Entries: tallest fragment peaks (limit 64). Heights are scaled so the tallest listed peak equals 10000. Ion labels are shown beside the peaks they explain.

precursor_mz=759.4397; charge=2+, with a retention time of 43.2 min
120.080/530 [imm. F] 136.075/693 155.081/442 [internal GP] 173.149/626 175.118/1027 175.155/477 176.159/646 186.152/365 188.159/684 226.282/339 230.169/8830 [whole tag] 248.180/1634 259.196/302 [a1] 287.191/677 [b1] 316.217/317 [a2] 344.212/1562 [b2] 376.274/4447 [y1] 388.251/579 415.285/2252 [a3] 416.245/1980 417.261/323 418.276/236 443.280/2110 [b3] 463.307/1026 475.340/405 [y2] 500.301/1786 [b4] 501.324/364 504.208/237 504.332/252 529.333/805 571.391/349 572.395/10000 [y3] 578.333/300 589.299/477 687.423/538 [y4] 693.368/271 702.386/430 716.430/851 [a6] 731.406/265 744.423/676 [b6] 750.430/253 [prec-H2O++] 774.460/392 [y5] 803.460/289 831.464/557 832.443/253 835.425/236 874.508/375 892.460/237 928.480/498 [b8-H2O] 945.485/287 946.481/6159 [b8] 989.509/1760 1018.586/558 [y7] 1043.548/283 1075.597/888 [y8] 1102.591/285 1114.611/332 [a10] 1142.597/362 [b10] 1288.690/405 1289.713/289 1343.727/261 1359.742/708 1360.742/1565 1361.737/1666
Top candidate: [TMT6plex]-GGVGPFSDPVK[TMT6plex], firm, 99%
Mods: a TMT 6/10/11-plex tag on the N-terminus and a TMT 6/10/11-plex tag on K11
Formula: C64[13C]8H114N14[15N]2O19
Calculated monoisotopic mass: 1516.8655 Da
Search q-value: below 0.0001
Order not fixed by the main ion series: P5-F6

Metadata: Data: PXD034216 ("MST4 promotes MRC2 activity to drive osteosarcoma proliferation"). The material is from Homo sapiens. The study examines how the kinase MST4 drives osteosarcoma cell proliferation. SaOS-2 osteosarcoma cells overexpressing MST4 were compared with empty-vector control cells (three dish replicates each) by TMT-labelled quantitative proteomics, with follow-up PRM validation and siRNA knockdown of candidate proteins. Recorded for this sample: strain: SaOS-2; material: osteosarcoma cells; tmt mix: MST4 overexpression and empty vector control, three replicates each. The protein sample was treated with trypsin for digestion. Spectra from Orbitrap Fusion, fragmentation method HCD.